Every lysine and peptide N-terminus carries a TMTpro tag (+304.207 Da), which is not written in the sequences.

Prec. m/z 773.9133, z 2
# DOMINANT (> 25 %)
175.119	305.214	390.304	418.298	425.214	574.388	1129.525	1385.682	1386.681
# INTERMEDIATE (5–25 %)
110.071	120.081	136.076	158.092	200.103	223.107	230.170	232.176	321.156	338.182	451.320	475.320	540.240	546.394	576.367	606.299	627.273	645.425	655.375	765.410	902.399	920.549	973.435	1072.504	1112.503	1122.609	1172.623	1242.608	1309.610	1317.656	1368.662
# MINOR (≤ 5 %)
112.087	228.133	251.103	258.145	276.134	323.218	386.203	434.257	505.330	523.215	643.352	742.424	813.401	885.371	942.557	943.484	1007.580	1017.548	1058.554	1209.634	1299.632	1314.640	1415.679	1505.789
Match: IGVAQFSDSYR, probability 0.99
PTMs: only the fixed ones | Molecular formula: C63[13C]7H108N16[15N]2O21 | Protein match: Collagen alpha-6(VI) chain (Col6a6, Q8C6K9) | Location: 1038-1048 | Species: Mus musculus
Assigned peaks: 425.214 y3, 1129.525 y10, 418.298 b1, 175.119 y1, 574.388 b3, 305.214 intact tag, 390.304 a1, 475.320 b2, 645.425 b4, 973.435 y8, 1122.609 b8, 120.081 F immonium, 546.394 a3, 136.076 Y immonium, 223.107 internal-SY-CO, 321.156 y2-NH3, 158.092 y1-NH3, 1072.504 y9, 902.399 y7, 540.240 y4, 338.182 y2, 200.103 internal-AQ, 920.549 b6, 627.273 y5, 1112.503 y10-NH3, 523.215 y4-NH3, 885.371 y7-NH3, 251.103 internal-SY, 1209.634 b9, 228.133 internal-GVA, 112.087 R-NH3 immonium, 1007.580 b7, 276.134 internal-QF

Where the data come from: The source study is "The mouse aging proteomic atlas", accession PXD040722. In terms of species, the sample is from Mus musculus. The proteins were cleaved with trypsin. The experiment used Orbitrap Fusion Lumos as its mass spectrometer.